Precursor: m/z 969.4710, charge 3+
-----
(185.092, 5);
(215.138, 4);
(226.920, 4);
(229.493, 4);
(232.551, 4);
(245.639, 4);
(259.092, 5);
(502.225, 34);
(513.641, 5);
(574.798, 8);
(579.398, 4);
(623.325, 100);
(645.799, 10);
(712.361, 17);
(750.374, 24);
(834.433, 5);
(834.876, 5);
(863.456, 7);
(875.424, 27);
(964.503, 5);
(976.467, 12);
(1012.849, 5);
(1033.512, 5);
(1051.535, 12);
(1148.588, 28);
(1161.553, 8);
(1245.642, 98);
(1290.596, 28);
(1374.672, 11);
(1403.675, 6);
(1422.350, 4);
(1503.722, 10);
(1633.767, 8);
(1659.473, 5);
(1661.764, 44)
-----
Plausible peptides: {"RTEDPIYTGQEIEEPPSTISSVNTSR": "99%"}
Modified residues: none
Elemental formula: C122H196N34O48
Precursor error: -1.0 ppm
Intensity explained: 90%
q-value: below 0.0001
Assignments: 185.092: PS internal | 215.138: TI internal | 259.092: EE internal | 502.225: b4 | 574.798: y11²⁺ | 623.325: y12²⁺ | 645.799: b11²⁺ | 712.361: b6 | 750.374: y7 | 863.456: y8 | 875.424: b7 | 964.503: y9 | 976.467: b8 | 1051.535: y10 | 1148.588: y11 | 1161.553: b10 | 1245.642: y12 | 1290.596: b11 | 1374.672: y13 | 1403.675: b12 | 1503.722: y14 | 1633.767: a14 | 1661.764: b14

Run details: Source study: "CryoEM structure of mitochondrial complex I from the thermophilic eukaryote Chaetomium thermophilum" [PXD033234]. Organism(s): Thermochaetoides thermophila. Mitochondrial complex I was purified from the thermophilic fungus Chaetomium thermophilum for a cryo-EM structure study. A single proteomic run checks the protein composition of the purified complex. Proteins were proteolysed with trypsin. How were the spectra acquired? On Orbitrap Fusion Lumos, using HCD.